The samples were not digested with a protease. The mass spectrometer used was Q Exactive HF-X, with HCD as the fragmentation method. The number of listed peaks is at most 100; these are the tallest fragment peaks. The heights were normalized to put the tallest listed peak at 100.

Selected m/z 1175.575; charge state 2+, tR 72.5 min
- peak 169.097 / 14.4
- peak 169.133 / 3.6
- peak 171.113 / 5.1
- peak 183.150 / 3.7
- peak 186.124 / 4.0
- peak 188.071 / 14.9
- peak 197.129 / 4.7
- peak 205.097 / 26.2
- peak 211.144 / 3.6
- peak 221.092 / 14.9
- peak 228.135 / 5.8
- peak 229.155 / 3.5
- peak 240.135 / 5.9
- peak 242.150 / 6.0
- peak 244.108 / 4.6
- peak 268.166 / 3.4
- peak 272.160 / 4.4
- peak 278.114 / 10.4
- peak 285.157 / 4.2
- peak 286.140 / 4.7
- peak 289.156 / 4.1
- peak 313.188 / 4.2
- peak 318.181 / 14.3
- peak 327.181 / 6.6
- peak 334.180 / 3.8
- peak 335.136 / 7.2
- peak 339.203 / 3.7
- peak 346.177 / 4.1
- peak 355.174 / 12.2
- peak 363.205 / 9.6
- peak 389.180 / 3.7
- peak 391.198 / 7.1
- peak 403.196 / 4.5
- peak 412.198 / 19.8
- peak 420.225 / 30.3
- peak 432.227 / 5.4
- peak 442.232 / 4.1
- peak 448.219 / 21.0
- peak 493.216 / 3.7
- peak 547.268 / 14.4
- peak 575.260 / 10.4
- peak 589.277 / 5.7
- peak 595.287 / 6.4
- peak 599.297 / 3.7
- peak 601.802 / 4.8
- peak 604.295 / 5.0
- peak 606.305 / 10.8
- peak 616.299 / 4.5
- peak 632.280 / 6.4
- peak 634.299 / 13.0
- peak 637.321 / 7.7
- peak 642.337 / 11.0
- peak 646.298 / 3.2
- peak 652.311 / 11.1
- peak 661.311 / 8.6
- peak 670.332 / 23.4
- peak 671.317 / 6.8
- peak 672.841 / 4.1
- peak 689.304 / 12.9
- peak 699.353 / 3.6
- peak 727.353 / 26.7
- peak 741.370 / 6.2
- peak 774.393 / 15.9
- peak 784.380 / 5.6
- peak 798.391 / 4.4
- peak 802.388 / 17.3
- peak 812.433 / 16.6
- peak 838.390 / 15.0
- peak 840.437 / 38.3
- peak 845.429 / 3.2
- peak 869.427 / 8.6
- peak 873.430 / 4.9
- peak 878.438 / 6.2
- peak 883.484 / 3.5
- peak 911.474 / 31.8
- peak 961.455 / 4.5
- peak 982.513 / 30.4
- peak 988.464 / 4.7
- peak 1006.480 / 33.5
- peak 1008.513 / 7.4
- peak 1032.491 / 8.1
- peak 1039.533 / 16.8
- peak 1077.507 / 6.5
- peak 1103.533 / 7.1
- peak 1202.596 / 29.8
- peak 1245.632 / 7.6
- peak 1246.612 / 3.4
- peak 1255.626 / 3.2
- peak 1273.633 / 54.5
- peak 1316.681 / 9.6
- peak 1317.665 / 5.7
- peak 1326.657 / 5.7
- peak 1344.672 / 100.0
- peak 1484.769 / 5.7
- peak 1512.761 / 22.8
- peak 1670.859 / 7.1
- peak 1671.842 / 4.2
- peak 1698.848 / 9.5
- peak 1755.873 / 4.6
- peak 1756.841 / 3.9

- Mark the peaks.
  205.097 y1+ +W
318.181 y2+ +L
432.227 y4+ +GG
595.287 y5+ +Y
652.311 y6+ +G
838.390 y7+ +W
1006.480 y9+ +PA
1077.507 y10+ +A
171.113 b2+ +AV
242.150 b3+ +A
313.188 b4+ +A
670.332 b7+ +YGH
727.353 b8+ +G
840.437 b9+ +I
911.474 b10+ +A
982.513 b11+ +A
1039.533 b12+ +G
1202.596 b13+ +Y
601.802 b13++
1273.633 b14+ +A
637.321 b14++
1344.672 b15+ +A
672.841 b15++
1512.761 b17+ +PA
1698.848 b18+ +W
1755.873 b19+ +G
878.438 b19++
1255.626 b14-H2O+
1326.657 b15-H2O+
869.427 b19-H2O++
642.337 a7+
699.353 a8+
883.484 a10+
1245.632 a14+
1316.681 a15+
1484.769 a17+
169.097 internal-AP
221.092 internal-YG
228.135 internal-GGL
240.135 internal-AAP
244.108 internal-WG
278.114 internal-GYG
335.136 internal-GYGG
355.174 internal-PAW
391.198 internal-YGGL
403.196 internal-YAAP
412.198 internal-PAWG
575.260 internal-PAWGY
632.280 internal-PAWGYG

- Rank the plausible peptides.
  AVAAYGHGIAAGYAAPAWGYGGLW
Estimated probability: 99%

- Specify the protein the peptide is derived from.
  Uncharacterized protein (HERILL_LOCUS4023, A0A7R8UHU5), residues 82 to 105 (other genes whose proteins hold it: 1).